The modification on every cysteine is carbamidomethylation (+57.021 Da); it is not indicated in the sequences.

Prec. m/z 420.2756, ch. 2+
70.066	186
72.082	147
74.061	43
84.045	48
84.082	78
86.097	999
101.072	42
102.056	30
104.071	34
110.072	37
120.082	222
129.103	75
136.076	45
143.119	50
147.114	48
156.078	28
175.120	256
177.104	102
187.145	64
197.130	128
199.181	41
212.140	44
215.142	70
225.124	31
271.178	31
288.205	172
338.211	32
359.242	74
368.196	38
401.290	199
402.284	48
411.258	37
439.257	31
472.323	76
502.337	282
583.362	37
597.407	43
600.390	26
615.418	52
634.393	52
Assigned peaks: 86.097 imm L/I; 502.337 y4; 175.120 y1; 401.290 y3; 288.205 y2; 197.130 a2; 215.142 internal LT; 187.145 internal LT-28; 615.418 y5; 84.045 a1; 74.061 imm T; 597.407 y5-18; 101.072 imm Q; 338.211 b3; 271.178 y2-17; 225.124 b2; 439.257 b4
Rank 1: [-17.0265]-QLLTLLR
Estimated probability: 0.99
Could also be: none in contention
PTMs: cyclisation to pyroglutamate on the N-terminus | Precursor mass error: +10.7 ppm | Source protein: Putative uncharacterized protein CXorf42 (NKAPP1, Q8N9T2) | Taxon: Homo sapiens | Observed mass: 838.537 Da | Residues the ladder does not order: Q1-L2

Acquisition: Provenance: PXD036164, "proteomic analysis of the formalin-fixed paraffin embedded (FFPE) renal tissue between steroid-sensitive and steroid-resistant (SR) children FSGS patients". Species: Homo sapiens. Experimental condition: material: kidney biopsy, formalin-fixed paraffin-embedded; clinical group: focal segmental glomerulosclerosis (children). Digested with trypsin. Instrument = Q Exactive HF; fragmentation = HCD.